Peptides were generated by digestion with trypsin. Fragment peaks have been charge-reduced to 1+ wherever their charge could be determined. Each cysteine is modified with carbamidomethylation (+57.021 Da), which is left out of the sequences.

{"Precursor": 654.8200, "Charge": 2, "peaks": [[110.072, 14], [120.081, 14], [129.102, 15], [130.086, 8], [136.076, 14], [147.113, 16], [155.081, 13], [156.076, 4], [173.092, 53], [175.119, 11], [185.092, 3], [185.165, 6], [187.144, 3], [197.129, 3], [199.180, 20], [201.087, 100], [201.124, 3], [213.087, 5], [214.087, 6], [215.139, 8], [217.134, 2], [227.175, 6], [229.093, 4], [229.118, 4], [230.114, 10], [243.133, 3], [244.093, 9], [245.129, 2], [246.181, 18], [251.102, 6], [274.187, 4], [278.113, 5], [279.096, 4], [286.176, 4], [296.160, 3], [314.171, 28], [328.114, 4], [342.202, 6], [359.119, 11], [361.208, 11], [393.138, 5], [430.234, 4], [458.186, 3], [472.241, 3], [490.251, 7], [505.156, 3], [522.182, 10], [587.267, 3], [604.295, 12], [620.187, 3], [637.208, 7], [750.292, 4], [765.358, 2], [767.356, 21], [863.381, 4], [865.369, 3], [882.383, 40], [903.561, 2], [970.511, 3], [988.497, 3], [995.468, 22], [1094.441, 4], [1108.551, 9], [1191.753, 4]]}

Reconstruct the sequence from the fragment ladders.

A neutral mass of 1307.625 Da follows from the precursor at m/z 654.8200 with charge 2+.

From the C-terminus, the y series, with water plus one proton (19.018) as its origin:
y1 147.113: +128.095 = K
y2 246.181: +99.068 = V
y3 361.208: +115.027 = D
y4 490.251: +129.043 = E
y5 604.295: +114.044 = N
y6 767.356: +163.061 = Y
y7 882.383: +115.027 = D
y8 995.468: +113.085 = L/I
y9 1108.551: +113.083 = L/I
How far from the last y ion to MH+? 200.08 = possibly A + E

b ladder as read from the N-terminus, with a proton (1.007) as the base:
b2 201.087: +200.080 = possibly A + E
b3 314.171: +113.084 = L/I

Reading, N- to C-terminus: [200.080 Da]LLDYNEDVK (unresolved stretches are given as masses). Each L may be isoleucine.

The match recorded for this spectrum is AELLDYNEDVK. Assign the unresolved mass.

AE weighs 200.080, for the gap of 200.080.
The peptide's calculated mass is 1307.625 Da.

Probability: 99%
Ions assigned:
129.102  y1-H2O
130.086  y1-NH3
136.076  imm. Y
147.113  y1
173.092  a2
199.180  internal-LL-CO
201.087  b2
201.124  internal-LD-CO
215.139  internal-EL-CO
227.175  internal-LL
229.118  internal-LD
243.133  internal-EL
244.093  internal-NE
246.181  y2
251.102  internal-DY-CO
278.113  internal-YN
279.096  internal-DY
286.176  a3
296.160  b3-H2O
314.171  b3
342.202  internal-LLD
359.119  internal-NED
361.208  y3
393.138  internal-DYN
458.186  internal-NEDV
472.241  y4-H2O
490.251  y4
522.182  internal-DYNE
587.267  y5-NH3
604.295  y5
767.356  y6
882.383  y7
995.468  y8
1108.551  y9